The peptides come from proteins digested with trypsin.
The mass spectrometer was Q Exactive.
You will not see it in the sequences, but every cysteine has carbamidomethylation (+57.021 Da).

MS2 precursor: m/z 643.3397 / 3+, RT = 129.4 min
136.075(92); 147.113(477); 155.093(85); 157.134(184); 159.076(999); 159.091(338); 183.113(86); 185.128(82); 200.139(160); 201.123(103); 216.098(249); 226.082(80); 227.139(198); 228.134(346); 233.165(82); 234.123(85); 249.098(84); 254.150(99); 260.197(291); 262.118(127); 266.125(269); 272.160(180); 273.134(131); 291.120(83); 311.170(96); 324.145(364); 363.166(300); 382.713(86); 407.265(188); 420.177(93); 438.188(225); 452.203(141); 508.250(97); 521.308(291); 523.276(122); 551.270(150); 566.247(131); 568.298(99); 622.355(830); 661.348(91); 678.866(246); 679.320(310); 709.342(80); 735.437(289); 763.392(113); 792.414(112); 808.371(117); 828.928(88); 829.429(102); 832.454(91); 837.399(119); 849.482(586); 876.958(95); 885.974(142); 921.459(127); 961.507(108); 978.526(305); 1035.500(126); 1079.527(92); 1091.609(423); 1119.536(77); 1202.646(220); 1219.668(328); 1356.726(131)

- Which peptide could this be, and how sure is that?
  SALNWHQLENLTNFIK
Probability correct: 99%
Other contenders: none in contention

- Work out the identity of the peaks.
  147.113 -> y1; 157.134 -> AL-CO internal; 159.076 -> b2; 159.091 -> Imm-W; 185.128 -> AL internal; 200.139 -> LN-CO internal; 216.098 -> TN internal; 228.134 -> LN internal; 234.123 -> NF-CO internal; 254.150 -> b3-H2O; 260.197 -> y2; 262.118 -> NF internal; 266.125 -> HQ internal; 272.160 -> b3; 324.145 -> WH internal; 363.166 -> TNF internal; 407.265 -> y3; 438.188 -> NWH internal; 452.203 -> WHQ internal; 508.250 -> HQLE internal; 521.308 -> y4; 551.270 -> LNWH internal; 566.247 -> NWHQ internal; 622.355 -> y5; 678.866 -> y11++; 709.342 -> b6; 735.437 -> y6; 763.392 -> y12-NH3++; 828.928 -> y13++; 829.429 -> y13++ isotope; 832.454 -> y7-NH3; 837.399 -> b7; 849.482 -> y7; 876.958 -> y14-NH3++; 961.507 -> y8-NH3; 978.526 -> y8; 1079.527 -> b9; 1091.609 -> y9; 1202.646 -> y10-NH3; 1219.668 -> y10; 1356.726 -> y11

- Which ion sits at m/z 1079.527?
  At m/z 1079.527: b9, corresponding to the first 9 residues (SALNWHQLE), charge 1+.

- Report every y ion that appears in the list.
  y1, y2, y3, y4, y5, y6, y7, y8, y9, y10, y11 and y13.

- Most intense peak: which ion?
  The ion observed at m/z 159.076 is b2. It represents the first 2 residues (SA), charge 1+.

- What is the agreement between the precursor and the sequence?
  Computed m/z 643.3390, giving +1.1 ppm error.